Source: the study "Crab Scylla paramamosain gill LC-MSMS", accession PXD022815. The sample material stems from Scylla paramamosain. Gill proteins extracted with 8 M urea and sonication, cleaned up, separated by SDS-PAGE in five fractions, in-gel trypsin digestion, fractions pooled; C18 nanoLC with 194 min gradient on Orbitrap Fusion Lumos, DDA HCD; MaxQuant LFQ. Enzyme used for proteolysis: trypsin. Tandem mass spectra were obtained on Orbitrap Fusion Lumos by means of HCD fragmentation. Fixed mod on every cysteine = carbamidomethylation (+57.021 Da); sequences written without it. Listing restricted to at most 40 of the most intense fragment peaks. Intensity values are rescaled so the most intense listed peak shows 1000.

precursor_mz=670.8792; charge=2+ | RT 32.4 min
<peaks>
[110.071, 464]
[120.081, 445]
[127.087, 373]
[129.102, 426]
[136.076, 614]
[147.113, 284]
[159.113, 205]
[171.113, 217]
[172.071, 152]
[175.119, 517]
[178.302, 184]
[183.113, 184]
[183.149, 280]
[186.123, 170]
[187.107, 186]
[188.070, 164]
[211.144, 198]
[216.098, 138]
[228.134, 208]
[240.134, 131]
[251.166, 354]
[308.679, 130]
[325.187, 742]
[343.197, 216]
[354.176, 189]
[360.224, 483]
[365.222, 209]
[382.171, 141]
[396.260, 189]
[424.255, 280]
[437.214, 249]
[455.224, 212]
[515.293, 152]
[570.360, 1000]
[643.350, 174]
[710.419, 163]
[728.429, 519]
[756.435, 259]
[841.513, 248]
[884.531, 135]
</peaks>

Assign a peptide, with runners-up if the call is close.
{"IGGGNTLGTPINVK": "99%"}

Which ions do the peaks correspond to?
129.102	y1-H2O
147.113	y1
171.113	b2
172.071	int(GGG)
228.134	b3
325.187	int(PIN)
343.197	y3-NH3
360.224	y3
382.171	b5-NH3
424.255	int(PINV)
570.360	y5
710.419	y7-H2O
728.429	y7
841.513	y8

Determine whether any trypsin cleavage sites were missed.
No, none.